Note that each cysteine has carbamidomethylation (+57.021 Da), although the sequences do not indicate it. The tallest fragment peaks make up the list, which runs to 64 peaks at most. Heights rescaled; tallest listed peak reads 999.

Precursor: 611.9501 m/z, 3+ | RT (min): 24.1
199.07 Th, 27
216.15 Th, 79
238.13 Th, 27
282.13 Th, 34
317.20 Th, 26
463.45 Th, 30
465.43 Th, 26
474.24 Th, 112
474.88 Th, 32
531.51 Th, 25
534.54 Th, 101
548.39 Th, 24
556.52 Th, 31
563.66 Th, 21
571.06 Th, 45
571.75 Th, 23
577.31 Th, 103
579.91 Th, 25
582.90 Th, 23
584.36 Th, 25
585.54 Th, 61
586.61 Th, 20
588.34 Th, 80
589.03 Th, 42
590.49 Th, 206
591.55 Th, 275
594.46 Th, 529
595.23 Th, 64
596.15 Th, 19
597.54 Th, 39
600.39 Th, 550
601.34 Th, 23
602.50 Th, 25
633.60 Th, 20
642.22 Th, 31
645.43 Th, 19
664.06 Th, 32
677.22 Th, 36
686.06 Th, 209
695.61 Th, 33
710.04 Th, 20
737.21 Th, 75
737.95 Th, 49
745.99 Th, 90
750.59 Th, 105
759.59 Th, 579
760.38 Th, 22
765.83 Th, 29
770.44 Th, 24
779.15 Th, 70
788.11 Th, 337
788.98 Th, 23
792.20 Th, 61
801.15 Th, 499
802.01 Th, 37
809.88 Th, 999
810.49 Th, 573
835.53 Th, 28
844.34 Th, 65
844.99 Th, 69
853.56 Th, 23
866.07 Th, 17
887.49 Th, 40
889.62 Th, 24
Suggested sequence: SQTFSTAADNQTQVGIK + a calcium ion in place of two protons (+37.947 Da) (site open)
ID confidence: 0.90
Source protein: Heat shock 70 kDa protein, mitochondrial, putative (Tb06.4F7.750, Q585X3)
Position in protein: 443-459
Peak assignments:
* 216.15 = b2
* 474.24 = b9^2+
* 591.55 = y11^2+
* 645.43 = y6
* 686.06 = y13^2+
* 750.59 = b14-H2O^2+ or y14-H2O^2+
* 759.59 = y14^2+ or b14^2+
* 788.11 = b15^2+
* 809.88 = y15^2+
* 887.49 = y8

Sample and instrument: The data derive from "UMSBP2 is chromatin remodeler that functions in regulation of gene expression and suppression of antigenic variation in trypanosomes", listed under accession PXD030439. Species of origin: Trypanosoma brucei. Recorded for this sample: material: cell lysate; treatment: affinity pull-down with TbUMSBP2 bait; extract: high-salt eluate, SDS-PAGE gel band, tryptic digest. Proteins were proteolysed with trypsin. Setup: LTQ Orbitrap, CID. Fragment tolerance: 0.5 m/z.